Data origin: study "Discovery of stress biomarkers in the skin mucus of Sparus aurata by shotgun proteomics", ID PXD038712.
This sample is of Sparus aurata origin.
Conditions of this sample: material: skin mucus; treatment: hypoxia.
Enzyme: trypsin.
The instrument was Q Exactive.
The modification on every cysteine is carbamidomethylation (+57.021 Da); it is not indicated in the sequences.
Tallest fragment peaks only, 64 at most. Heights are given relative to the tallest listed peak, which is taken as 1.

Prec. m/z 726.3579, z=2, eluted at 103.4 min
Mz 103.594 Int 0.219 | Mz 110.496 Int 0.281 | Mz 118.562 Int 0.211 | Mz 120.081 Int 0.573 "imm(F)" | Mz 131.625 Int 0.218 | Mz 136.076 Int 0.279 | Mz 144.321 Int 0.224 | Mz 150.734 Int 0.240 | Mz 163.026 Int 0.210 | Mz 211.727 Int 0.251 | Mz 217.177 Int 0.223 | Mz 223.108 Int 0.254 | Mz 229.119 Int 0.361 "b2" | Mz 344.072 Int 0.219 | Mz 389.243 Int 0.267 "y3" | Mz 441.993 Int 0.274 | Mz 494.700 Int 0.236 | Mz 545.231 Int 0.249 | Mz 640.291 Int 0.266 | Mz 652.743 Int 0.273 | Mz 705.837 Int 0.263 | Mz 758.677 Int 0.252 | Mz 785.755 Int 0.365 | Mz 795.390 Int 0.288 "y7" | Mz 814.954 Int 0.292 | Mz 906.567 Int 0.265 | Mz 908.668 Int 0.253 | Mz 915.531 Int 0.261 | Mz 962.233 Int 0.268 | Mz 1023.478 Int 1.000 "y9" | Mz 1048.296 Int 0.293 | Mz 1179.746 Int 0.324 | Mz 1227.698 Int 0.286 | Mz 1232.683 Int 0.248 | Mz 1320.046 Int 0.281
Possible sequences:
* IDVTPMSGFDLEK: 80%